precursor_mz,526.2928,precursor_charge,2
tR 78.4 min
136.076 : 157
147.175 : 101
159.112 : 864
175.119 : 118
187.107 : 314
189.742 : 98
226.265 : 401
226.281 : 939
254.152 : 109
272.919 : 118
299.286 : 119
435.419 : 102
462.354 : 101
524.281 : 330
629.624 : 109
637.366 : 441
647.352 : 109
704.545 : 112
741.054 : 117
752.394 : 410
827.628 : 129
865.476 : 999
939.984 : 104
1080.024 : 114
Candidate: SVLDLYVSR, 0.99
Mods: none | Mass error: +0.1 ppm | Share of listed intensity explained: 56% | Bond coverage: 5 of 8 | Protein match: Uncharacterized protein (CHLRE_12g513500v5, A0A2K3D3K4) | Taxon: Chlamydomonas reinhardtii | Precursor neutral mass: 1050.571 Da | Order not shown by the fragments: S1-V2, Y6-S8
What each peak is:
865.476	y7+
159.112	a2+
637.366	y5+
752.394	y6+
524.281	y4+
187.107	b2+
136.076	immonium Y
175.119	y1+

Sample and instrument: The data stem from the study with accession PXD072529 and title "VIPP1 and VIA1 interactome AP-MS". The study covers Synechocystis sp. PCC 6803 and Chlamydomonas reinhardtii. Sample conditions: extract: co-immunoprecipitation eluate, in-gel trypsin digest. The peptides come from proteins digested with trypsin. For these spectra the fragmentation method was HCD.